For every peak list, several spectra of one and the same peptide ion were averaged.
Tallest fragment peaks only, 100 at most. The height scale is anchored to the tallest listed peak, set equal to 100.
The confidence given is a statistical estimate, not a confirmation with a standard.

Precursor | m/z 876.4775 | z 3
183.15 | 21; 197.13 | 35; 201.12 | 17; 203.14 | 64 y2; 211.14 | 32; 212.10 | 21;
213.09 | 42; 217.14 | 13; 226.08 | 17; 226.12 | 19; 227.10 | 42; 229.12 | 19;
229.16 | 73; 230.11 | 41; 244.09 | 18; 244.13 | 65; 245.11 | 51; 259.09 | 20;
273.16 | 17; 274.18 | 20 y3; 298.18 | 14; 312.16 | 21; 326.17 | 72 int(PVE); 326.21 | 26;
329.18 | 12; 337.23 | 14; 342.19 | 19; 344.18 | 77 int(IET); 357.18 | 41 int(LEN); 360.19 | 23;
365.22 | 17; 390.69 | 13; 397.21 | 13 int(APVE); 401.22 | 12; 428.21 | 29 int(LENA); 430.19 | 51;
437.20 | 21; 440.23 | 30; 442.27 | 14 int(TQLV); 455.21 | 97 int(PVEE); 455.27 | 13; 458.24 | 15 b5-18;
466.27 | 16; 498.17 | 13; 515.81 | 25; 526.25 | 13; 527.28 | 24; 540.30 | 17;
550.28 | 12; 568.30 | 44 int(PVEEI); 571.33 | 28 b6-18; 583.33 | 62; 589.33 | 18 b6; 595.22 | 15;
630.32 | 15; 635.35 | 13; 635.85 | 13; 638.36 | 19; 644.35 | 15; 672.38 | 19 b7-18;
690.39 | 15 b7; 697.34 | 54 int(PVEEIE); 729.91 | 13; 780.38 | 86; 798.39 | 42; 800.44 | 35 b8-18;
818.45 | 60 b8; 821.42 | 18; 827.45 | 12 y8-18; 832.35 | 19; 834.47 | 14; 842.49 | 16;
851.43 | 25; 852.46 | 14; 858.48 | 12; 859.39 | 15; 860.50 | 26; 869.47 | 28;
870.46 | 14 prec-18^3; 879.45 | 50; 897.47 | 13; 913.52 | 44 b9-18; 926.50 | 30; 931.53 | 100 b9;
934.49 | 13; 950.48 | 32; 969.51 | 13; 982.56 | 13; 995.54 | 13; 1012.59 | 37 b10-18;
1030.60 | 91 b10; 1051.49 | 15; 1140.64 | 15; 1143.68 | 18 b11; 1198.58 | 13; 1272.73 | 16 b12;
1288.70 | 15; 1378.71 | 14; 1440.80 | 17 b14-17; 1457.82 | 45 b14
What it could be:
1. VAFGTLTQLVLENAPVEEIETVAAL (prob. 0.90)
Mods: none
Theoretical neutral mass: 2626.4105 Da
Cleavages seen: 10 of 24
Species: Escherichia coli
Residues the ladder does not order: V1-L6, N13-A14, P15-V22, A24-L25

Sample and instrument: Organism(s): Escherichia coli. Frag. method: HCD.